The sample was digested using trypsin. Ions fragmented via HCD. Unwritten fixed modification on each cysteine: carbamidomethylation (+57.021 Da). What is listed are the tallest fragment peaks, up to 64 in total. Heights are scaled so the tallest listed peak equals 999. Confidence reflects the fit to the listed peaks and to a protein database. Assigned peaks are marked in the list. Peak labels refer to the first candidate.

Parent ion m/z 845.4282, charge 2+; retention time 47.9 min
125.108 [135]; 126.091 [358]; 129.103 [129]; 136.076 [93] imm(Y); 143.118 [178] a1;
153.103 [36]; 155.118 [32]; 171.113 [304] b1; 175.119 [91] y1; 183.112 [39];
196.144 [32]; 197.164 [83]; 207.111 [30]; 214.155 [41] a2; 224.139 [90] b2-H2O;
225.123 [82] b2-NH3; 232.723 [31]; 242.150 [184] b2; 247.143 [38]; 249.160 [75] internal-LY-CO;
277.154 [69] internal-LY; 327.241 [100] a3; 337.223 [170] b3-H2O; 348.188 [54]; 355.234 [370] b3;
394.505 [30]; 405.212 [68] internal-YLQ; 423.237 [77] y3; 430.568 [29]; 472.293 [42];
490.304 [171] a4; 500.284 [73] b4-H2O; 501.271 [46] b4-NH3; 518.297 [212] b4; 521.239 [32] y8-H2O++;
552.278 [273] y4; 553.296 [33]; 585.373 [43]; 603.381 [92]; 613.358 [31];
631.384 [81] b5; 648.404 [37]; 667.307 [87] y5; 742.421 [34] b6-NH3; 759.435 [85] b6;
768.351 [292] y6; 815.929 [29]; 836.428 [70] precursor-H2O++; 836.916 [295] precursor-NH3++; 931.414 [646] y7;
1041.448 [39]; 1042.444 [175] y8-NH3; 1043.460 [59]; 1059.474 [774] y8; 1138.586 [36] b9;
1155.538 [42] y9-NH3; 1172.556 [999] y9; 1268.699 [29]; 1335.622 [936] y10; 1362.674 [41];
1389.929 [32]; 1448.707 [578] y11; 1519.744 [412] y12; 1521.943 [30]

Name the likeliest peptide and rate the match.
#1 (+42.01)-KALYLQYTDETFR	0.99

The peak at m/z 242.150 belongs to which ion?
The peak at m/z 242.150 comes from b2, that is, the first 2 residues (KA), charge 1+.

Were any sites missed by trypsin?
The number of missed sites is 1: after K1.

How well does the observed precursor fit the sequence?
Error +0.5 ppm vs. calculated m/z 845.4278.